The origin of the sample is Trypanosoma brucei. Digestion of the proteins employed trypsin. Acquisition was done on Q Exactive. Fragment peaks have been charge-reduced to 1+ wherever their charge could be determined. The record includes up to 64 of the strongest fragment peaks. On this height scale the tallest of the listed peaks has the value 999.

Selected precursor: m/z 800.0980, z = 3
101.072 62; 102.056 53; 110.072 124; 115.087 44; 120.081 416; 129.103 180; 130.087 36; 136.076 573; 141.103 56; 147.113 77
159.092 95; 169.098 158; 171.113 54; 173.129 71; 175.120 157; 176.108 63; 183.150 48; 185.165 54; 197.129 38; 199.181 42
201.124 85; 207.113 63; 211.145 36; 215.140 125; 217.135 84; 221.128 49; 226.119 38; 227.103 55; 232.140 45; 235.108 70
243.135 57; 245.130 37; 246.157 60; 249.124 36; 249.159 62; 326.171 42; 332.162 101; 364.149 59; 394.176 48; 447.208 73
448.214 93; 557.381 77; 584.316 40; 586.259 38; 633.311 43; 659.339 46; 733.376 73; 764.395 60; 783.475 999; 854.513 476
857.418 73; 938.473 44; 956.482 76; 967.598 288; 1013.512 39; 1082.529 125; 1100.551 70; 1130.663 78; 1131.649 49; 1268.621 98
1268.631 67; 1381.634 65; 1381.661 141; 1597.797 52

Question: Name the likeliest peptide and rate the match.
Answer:
#1 KVM[+15.9949]FFSTVGSPAYIAPEVLIGR [0.99]

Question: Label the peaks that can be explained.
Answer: y1 +R 175.120 | y2 +G 232.140 | y5 +VLI 557.381 | y7 +PE 783.475 | y8 +A 854.513 | y9 +I 967.598 | y10 +Y 1130.663 | b7 857.418 | b8 +V 956.482 | b9 +G 1013.512 | b10 +S 1100.551 | b12 +PA 1268.631 | b2-NH3 211.145 | b5-H2O++ 326.171 | b8-H2O 938.473 | b10-H2O 1082.529 | b14-NH3++ 764.395 | b15-H2O 1597.797 | PA-CO internal 141.103 | PA internal 169.098 | IG internal 171.113 | TV-CO internal 173.129 | TV internal 201.124 | FS-CO internal 207.113 | PE internal 227.103 | FS internal 235.108 | PAY internal 332.162 | imm. E 102.056 | imm. F 120.081 | imm. Y 136.076

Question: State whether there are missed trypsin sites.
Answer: 1, on the C-terminal side of K1.